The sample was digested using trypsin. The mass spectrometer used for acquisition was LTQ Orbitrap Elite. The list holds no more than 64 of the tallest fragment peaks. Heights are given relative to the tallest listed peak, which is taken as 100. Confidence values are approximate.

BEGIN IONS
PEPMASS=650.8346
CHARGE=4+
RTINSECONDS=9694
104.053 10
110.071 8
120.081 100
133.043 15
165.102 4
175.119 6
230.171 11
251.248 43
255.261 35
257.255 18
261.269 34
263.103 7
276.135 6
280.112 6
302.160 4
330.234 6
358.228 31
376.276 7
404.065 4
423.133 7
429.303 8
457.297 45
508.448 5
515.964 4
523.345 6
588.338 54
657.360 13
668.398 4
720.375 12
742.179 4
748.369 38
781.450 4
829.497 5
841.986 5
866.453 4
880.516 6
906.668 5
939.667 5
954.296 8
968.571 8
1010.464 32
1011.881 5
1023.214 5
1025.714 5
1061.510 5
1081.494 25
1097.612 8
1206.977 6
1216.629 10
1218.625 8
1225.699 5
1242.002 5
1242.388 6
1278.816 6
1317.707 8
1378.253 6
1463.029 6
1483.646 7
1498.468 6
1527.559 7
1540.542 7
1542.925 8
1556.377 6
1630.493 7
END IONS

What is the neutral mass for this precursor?
Using (m/z − 1.00728) × 4, the mass is 2599.309 Da.

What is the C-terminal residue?
R, arginine.

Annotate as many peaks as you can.
175.119 → y(1) +R
358.228 → b(1) +(tmt)-Q
457.297 → b(2) +V
588.338 → b(3) +M
748.369 → b(4) +C(cam)
1010.464 → b(6) +FD
1081.494 → b(7) +A
781.450 → y(4)-NH3
880.516 → y(5)-NH3
330.234 → a(1)
429.303 → a(2)
720.375 → a(4)
263.103 → int(FD)
276.135 → int(FQ)
423.133 → int(C(cam)FD)
104.053 → Imm-M
110.071 → Imm-H
120.081 → Imm-F
133.043 → Imm-C(cam)
230.171 → whole tag

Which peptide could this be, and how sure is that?
(tmt)-QVMC(cam)FDAFFQEAVHEK(tmt)R, probability 0.99

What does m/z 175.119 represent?
It is y(1) at m/z 175.119: the last residue (R), charge 1+.

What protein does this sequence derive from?
EF-hand domain-containing family member C2 (MGAL_10B086786, A0A8B6FB46), residues 89 to 105.

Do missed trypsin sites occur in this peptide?
1 found, after K16.